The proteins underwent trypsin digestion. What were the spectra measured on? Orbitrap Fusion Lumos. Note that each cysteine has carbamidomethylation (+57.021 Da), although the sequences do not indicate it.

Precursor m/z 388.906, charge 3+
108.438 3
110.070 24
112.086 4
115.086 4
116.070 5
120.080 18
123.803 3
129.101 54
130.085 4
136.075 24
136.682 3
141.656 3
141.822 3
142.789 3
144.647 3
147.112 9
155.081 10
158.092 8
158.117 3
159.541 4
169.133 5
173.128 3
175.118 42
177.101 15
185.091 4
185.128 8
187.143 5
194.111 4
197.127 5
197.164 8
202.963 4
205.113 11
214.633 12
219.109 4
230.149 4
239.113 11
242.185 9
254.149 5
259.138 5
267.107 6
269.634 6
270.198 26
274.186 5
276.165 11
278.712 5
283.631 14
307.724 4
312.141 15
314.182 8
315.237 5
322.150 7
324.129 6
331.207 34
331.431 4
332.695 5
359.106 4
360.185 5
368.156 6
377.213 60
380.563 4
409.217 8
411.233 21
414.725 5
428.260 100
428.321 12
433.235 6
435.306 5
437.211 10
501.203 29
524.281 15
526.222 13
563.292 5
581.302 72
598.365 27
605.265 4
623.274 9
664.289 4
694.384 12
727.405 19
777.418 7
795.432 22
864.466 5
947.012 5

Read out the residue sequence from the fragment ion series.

Precursor (3+) at m/z 388.906: neutral mass 1163.696 Da.

y-ion series, C-terminus onward, starting at 19.018 (water plus a proton):
y1 175.118: +156.100 = R
y2 276.165: +101.047 = T
y3 377.213: +101.048 = T
y4 524.281: +147.068 = F
y5 581.302: +57.021 = G
y6 694.384: +113.082 = L/I
y7 795.432: +101.048 = T
From the final y ion to the full peptide (MH+): 369.27 = an unresolved gap

What the steps support is (369.27 Da)TLGFTTR; they leave the rest open. I and L are not distinguished.

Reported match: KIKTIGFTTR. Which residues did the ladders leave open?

Gap 369.27 -> KIK (369.274)
Calculated mass 1163.703 Da; observed 1163.696 Da.

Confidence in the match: 99%
Explained peaks: 581.302 is y5 | 377.213 is y3 | 175.118 is y1 | 795.432 is y7 | 120.080 is imm F | 524.281 is y4 | 694.384 is y6 | 276.165 is y2 | 242.185 is b2 | 158.092 is y1-NH3 | 777.418 is y7-H2O | 259.138 is y2-NH3 | 360.185 is y3-NH3 | 563.292 is y5-H2O | 112.086 is imm R-NH3